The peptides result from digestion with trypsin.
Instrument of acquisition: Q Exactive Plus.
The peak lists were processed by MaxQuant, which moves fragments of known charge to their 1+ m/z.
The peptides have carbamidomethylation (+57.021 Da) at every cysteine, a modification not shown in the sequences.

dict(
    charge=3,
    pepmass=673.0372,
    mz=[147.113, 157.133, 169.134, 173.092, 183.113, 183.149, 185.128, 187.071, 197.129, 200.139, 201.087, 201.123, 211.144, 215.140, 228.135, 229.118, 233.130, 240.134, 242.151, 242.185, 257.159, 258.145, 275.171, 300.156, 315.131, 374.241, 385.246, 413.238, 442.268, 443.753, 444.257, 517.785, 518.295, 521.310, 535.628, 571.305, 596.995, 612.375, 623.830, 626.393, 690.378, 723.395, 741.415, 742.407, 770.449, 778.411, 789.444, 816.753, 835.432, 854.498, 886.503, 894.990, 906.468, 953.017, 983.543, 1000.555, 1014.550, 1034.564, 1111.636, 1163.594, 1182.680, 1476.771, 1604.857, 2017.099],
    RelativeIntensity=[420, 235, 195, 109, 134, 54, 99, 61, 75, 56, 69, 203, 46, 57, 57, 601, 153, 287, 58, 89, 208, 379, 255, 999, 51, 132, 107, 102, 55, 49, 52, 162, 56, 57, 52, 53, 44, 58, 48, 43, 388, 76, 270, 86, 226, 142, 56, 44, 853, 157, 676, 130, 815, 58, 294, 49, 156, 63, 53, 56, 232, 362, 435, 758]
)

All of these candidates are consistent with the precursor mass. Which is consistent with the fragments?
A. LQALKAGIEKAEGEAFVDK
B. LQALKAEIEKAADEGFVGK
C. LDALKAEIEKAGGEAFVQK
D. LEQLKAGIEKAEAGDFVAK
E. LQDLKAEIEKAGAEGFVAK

LDALKAEIEKAGGEAFVQK, listed as C. b and y ions with a match: 2 for A, 2 for B, 21 for C, 2 for D and 4 for E.

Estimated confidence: secure, 99%
Peak annotations: y1 (147.113) | int(AL-28) (157.133) | int(AE-28) (173.092) | int(AL) (185.128) | int(DA) (187.071) | int(KA) (200.139) | int(AE) (201.087) | a2 (201.123) | int(VQ) (228.135) | b2 (229.118) | int(LK) (242.185) | y2-18 (257.159) | y2-17 (258.145) | y2 (275.171) | b3 (300.156) | int(AGGE) (315.131) | y3 (374.241) | a4 (385.246) | b4 (413.238) | int(LKAE) (442.268) | y10^2 (517.785) | y4 (521.310) | b6 (612.375) | b7 (741.415) | y7 (778.411) | y8 (835.432) | b8 (854.498) | y17^2 (894.990) | y9 (906.468) | b9 (983.543) | y10 (1034.564) | b10 (1111.636) | b11 (1182.680) | y14 (1476.771) | y15 (1604.857) | precursor (2017.099)